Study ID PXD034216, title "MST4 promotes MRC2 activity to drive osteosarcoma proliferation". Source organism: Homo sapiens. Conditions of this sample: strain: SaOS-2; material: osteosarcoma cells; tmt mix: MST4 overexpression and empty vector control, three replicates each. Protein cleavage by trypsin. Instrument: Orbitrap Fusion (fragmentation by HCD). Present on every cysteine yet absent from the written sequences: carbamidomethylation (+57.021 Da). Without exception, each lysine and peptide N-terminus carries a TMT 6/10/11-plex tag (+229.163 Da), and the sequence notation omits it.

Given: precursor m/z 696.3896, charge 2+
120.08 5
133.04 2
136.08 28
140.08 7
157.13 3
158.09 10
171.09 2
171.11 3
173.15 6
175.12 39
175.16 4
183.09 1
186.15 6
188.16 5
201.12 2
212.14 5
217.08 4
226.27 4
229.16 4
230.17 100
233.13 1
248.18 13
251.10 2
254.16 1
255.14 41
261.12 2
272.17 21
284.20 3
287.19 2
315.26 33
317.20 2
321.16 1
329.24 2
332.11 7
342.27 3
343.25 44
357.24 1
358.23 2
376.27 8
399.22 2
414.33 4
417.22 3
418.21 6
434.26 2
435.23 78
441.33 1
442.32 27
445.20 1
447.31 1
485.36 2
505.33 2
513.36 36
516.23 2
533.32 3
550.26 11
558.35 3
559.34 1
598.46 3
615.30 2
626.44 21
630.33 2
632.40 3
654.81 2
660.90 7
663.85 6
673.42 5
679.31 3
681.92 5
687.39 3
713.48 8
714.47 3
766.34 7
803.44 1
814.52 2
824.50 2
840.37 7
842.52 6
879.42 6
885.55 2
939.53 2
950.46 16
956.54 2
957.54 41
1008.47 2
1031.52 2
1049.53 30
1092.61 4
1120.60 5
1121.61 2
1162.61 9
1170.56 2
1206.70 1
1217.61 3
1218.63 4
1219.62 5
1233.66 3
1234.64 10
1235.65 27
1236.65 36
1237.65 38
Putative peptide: IVAISEDYPR
Confidence: 99%
Modifications: only the fixed ones
Precursor error: -0.9 ppm
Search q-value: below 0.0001
Protein match: Desmoglein-2 (DSG2, Q14126)
Residues whose order the peaks leave open: none
Peak annotations:
tag ion: 230.17
y3: 435.23
b1: 343.25
y2-NH3: 255.14
b7: 957.54
y1: 175.12
b3: 513.36
a1: 315.26
y9: 1049.53
immonium Y: 136.08
b2: 442.32
y2: 272.17
b4: 626.44
y8: 950.46
y4: 550.26
y1-NH3: 158.09
b5: 713.48
internal SED: 332.11
y6: 766.34
y3-NH3: 418.21
y7: 879.42
b6: 842.52
b8: 1120.60
internal SE: 217.08
a8: 1092.61
internal VA: 171.11
y5: 679.31
internal VAI: 284.20
y3-H2O: 417.22
parent-H2O++: 687.39
b6-H2O: 824.50
b7-H2O: 939.53
a3: 485.36
internal IS: 201.12
a6: 814.52
internal YP: 261.12
y9-H2O: 1031.52
y2-H2O: 254.16
internal YP-CO: 233.13